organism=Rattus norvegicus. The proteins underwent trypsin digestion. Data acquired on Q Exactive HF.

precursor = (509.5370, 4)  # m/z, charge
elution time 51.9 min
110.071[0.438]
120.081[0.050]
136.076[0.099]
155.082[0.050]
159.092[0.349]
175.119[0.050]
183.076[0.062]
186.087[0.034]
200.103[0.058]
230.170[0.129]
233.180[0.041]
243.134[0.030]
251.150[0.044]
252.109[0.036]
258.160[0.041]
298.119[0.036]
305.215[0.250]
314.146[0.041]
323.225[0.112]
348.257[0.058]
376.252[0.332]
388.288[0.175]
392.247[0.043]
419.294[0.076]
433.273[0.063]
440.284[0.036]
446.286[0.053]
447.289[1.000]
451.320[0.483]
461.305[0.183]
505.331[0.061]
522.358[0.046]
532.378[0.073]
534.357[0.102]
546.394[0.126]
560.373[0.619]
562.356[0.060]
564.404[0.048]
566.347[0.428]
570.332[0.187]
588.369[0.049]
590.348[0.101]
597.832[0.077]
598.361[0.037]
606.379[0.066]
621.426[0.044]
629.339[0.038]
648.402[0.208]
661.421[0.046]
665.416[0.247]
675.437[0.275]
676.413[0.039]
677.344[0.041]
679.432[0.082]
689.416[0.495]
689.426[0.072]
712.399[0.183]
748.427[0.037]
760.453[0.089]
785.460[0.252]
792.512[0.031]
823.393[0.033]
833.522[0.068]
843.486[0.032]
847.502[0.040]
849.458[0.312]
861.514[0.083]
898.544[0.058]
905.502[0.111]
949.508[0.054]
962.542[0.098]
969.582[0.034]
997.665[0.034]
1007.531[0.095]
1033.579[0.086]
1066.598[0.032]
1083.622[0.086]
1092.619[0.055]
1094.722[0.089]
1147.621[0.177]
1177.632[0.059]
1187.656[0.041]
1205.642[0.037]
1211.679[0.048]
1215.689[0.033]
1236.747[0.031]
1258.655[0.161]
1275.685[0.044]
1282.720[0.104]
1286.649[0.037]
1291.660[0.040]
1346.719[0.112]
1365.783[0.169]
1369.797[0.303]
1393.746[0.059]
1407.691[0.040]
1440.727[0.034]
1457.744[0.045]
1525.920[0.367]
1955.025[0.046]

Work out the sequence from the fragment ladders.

Taking the precursor at m/z 509.5370 with its charge of 4+, we get a neutral mass of 2034.119 Da.

Beginning at water plus a proton (19.018), read the y ions from the C-terminus:
y1 451.320: +432.302 = K(+304.21)
y2 598.361: +147.041 = M(+15.99)
y3 712.399: +114.038 = N
y4 849.458: +137.059 = H
y5 962.542: +113.084 = L/I
y6 1033.579: +71.037 = A
y7 1147.621: +114.042 = N
y8 1275.685: +128.064 = Q
y9 1346.719: +71.034 = A
Final y -> MH+: 688.41 = a stretch of undetermined residues

Stepping through the b ions from the N-terminus, beginning from a proton (1.007):
b1 376.252: +375.245 = A with the terminal +304.21
b2 447.289: +71.037 = A
b3 560.373: +113.084 = L/I
b4 689.416: +129.043 = E
b5 760.453: +71.037 = A

So the match is [TMTpro]-AALEAQNALHNM[Oxidation]K[TMTpro], and its mass works out to 2034.118 Da. Telling L from I takes more than these masses.

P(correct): 99%
Fragment ions: 110.07 = imm H, 186.09 = internal NA, 200.10 = internal AQ, 243.13 = internal LE, 251.15 = internal LH, 252.11 = internal HN, 305.22 = tag ion, 314.15 = internal AQN, 348.26 = a(1), 376.25 = b(1), 419.29 = a(2), 447.29 = b(2), 451.32 = y(1), 532.38 = a(3), 534.36 = y(2)-CH4SO, 560.37 = b(3), 598.36 = y(2), 648.40 = y(3)-CH4SO, 661.42 = a(4), 689.42 = b(4), 712.40 = y(3), 760.45 = b(5), 785.46 = y(4)-CH4SO, 849.46 = y(4), 898.54 = y(5)-CH4SO, 962.54 = y(5), 969.58 = y(6)-CH4SO, 1033.58 = y(6), 1083.62 = y(7)-CH4SO, 1147.62 = y(7), 1211.68 = y(8)-CH4SO, 1258.66 = y(8)-NH3, 1275.69 = y(8), 1282.72 = y(9)-CH4SO, 1346.72 = y(9), 1457.74 = y(10)-H2O